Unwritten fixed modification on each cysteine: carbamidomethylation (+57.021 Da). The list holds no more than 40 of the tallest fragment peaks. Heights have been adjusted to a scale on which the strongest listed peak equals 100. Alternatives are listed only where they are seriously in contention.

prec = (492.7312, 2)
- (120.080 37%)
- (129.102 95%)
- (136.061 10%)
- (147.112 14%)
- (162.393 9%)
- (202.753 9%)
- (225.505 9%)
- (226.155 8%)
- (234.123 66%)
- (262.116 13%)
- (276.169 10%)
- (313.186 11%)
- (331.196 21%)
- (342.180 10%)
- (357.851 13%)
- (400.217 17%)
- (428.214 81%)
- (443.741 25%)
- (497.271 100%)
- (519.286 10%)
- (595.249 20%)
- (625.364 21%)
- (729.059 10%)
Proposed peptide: unidentified

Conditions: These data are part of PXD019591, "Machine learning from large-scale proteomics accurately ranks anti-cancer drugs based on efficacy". Biological source: Homo sapiens. The sample: material: cancer cell line. The digest was prepared with trypsin. Instrument: Q Exactive Plus.